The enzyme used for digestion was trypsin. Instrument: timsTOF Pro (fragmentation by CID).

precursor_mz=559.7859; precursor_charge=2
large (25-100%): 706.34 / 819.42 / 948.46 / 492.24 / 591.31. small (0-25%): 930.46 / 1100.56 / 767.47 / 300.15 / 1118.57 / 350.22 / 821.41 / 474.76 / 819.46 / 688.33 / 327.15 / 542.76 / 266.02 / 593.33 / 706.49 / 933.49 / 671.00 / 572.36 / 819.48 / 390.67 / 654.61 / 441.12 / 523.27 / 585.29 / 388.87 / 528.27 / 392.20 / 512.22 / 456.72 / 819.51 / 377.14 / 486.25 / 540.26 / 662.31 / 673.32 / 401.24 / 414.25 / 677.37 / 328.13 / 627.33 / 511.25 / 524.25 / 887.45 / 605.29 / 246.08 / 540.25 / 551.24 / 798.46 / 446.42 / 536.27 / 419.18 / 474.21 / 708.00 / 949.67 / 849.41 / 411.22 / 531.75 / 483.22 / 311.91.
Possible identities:
1. GLEIDVTD(-18.01)FK (55%)
2. GLEIDVT(-18.01)DFK (35%)
The doubt is over which residue is modified.
Precursor neutral mass: 1117.557 Da
Peak labels, assuming the first:
* 706.34 = y(6)
* 819.42 = y(7)
* 948.46 = y(8)
* 492.24 = y(4)
* 591.31 = y(5)
* 930.46 = y(8)-H2O
* 300.15 = b(3)
* 1118.57 = prec
* 688.33 = y(6)-H2O
* 627.33 = b(6)